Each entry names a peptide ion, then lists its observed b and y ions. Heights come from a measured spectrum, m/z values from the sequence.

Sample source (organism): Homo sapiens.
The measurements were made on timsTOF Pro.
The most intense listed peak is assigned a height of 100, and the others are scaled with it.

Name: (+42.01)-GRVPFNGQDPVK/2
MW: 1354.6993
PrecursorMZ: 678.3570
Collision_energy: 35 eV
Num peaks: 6
256.140 20 b2+
452.262 59 b4+
458.261 100 y4+
904.452 51 y8+
1001.505 93 y9+
1100.573 51 y10+

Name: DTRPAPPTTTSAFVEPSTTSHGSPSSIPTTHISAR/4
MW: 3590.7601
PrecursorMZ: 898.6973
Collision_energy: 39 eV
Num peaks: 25
441.743 85 y8++
446.272 56 y4+
519.764 79 b10++
541.273 57 b5+
598.799 97 b12++
633.844 77 y12++
638.326 27 b6+
672.333 78 b13++
677.360 28 y13++
684.379 8 y6+
721.867 50 b14++
786.389 68 b15++
836.426 36 b8+
882.479 100 y8+
937.474 76 b9+
1011.006 70 y20++
1038.521 55 b10+
1075.527 31 y21++
1091.524 51 b21++
1125.062 45 y22++
1125.553 96 b11+
1196.591 36 b12+
1266.680 55 y12+
1277.630 45 y25++
1343.659 74 b13+

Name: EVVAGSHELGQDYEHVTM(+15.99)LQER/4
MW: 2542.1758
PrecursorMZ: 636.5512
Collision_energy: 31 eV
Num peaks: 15
229.118 52 b2+
328.187 7 b3+
405.193 93 b8++
432.220 94 y3+
545.304 100 y4+
661.314 68 y10++
692.340 61 y5+
718.827 59 y11++
793.387 41 y6+
811.367 62 y13++
867.909 72 y14++
892.456 46 y7+
932.431 54 y15++
1072.987 77 y18++
1108.505 29 y19++

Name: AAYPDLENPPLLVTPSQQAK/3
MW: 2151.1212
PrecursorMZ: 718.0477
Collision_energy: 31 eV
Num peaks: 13
329.680 96 y6++
380.203 96 y7++
518.225 16 b5+
639.874 78 y12++
658.352 99 y6+
759.400 100 y7+
761.417 64 y14++
858.468 57 y8+
874.394 22 b8+
923.999 94 y17++
971.552 35 y9+
1084.636 35 y10+
1278.742 28 y12+

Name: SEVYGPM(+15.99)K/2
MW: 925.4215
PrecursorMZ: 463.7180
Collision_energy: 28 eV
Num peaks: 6
294.148 51 y2+
316.150 100 b3+
391.201 49 y3+
448.222 49 y4+
611.286 59 y5+
710.354 79 y6+

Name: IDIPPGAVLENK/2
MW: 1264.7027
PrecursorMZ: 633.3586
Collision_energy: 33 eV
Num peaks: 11
229.118 54 b2+
342.202 50 b3+
390.198 49 y3+
439.255 26 b4+
503.282 38 y4+
664.366 67 b7+
730.409 100 y7+
827.462 100 y8+
924.515 91 y9+
1037.599 25 y10+
1152.626 28 y11+

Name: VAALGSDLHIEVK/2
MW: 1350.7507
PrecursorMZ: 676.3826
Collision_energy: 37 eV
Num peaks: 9
246.181 74 y2+
738.451 34 y6+
853.478 57 y7+
864.457 18 b9+
940.510 100 y8+
997.531 54 y9+
1106.584 56 b11+
1110.615 74 y10+
1252.690 29 y12+

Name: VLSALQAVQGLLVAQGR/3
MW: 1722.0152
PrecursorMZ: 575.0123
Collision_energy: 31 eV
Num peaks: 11
431.236 87 y4+
530.305 10 y5+
643.389 40 y6+
683.409 30 b7+
813.494 26 y8+
910.536 36 b9+
941.553 100 y9+
967.557 13 b10+
1040.621 29 y10+
1080.641 26 b11+
1111.658 41 y11+

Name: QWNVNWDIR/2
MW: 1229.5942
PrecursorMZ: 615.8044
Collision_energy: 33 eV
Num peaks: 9
288.203 38 y2+
403.230 53 y3+
429.188 25 b3+
589.309 19 y4+
703.352 63 y5+
802.421 28 y6+
916.464 100 y7+
1056.490 13 b8+
1102.543 20 y8+

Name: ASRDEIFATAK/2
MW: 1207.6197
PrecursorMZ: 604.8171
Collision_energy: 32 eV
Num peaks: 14
315.178 23 b3+
319.198 36 y3+
390.235 30 y4+
430.204 19 b4+
537.303 52 y5+
559.247 71 b5+
650.387 24 y6+
672.331 100 b6+
779.430 31 y7+
819.400 55 b7+
890.437 63 b8+
894.457 44 y8+
991.484 41 b9+
1062.521 59 b10+

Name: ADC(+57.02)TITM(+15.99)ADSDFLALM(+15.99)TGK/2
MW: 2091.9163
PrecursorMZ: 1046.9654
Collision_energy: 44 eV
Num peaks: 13
561.234 100 b5+
565.301 54 y5+
636.339 48 y6+
809.317 53 b7+
1011.518 53 y9+
1082.413 62 b10+
1098.550 55 y10+
1213.577 29 y11+
1284.614 47 y12+
1344.508 50 b12+
1431.649 20 y13+
1532.697 38 y14+
1641.714 44 b15+

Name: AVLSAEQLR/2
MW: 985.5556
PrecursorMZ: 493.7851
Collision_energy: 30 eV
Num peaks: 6
416.262 25 y3+
545.304 21 y4+
616.341 100 y5+
703.373 80 y6+
816.457 23 y7+
915.526 15 y8+